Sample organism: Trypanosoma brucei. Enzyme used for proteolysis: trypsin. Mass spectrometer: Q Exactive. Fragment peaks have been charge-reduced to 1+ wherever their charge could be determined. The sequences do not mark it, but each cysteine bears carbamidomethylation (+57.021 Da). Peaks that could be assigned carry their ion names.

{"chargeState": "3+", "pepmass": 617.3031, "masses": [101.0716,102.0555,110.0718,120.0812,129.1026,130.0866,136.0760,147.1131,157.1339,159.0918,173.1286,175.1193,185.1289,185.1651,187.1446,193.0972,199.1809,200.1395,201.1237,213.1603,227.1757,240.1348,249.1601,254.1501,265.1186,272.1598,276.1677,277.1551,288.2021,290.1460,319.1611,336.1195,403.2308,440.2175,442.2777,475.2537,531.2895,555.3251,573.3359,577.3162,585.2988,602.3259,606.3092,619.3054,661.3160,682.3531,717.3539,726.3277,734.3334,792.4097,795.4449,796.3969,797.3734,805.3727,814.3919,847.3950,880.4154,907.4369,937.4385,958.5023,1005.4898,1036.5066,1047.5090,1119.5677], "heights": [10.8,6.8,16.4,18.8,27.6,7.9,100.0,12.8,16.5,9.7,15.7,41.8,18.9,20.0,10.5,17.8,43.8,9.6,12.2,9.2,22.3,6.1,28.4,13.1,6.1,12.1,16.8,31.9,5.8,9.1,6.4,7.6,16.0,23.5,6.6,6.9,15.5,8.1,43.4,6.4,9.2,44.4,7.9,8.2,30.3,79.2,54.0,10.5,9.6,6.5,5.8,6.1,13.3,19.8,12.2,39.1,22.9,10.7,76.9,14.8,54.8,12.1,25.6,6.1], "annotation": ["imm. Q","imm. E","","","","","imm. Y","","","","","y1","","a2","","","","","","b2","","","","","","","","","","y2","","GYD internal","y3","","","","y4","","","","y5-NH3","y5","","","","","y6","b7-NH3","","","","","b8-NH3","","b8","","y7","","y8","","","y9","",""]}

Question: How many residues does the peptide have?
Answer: The peptide has 17 residues.

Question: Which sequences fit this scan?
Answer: VLENTDAAVGYDAQLDR, firm, 99%

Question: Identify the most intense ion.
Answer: Assignment for m/z 136.0760: imm. Y, i.e. the immonium ion of tyrosine.

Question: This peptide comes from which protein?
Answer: Chaperonin HSP60, mitochondrial (HSP60, Q37683), residues 482 to 498.

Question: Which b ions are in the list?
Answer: b2 and b8.